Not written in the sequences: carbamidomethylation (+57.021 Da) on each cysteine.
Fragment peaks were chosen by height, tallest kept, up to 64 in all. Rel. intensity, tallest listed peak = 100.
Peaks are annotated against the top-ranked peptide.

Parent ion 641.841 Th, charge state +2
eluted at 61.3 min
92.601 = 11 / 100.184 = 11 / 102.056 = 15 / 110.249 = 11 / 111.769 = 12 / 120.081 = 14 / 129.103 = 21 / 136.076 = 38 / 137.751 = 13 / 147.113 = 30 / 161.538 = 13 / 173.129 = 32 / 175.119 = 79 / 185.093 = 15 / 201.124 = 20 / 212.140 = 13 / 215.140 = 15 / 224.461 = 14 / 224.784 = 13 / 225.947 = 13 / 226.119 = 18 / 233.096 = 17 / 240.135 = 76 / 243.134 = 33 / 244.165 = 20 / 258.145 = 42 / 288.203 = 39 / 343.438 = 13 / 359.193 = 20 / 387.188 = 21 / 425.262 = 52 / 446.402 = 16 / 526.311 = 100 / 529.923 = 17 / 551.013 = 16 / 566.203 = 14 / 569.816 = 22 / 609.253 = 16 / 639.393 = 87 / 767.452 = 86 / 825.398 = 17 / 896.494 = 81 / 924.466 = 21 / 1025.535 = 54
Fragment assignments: 175.119 is y1, 288.203 is y2, 425.262 is y3, 526.311 is y4, 639.393 is y5, 767.452 is y6, 896.494 is y7, 1025.535 is y8, 569.816 is y9++, 258.145 is b3, 387.188 is b4, 240.135 is b3-H2O, 359.193 is a4, 173.129 is internal SL-CO, 201.124 is internal SL, 215.140 is internal LT, 243.134 is internal LE, 102.056 is imm E
Best match: GSLEEQLTHIR
Confidence: confident
Chemical formula: C54H91N17O19
Monoisotopic mass: 1281.6677 Da
Matched intensity: 67%
Bonds covered: 9 of 10
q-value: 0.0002

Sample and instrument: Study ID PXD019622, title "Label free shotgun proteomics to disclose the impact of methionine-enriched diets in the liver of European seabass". Sample species: Dicentrarchus labrax. Sample details: material: liver; time: 85 days of feeding. Protein cleavage by trypsin. Acquired on Q Exactive.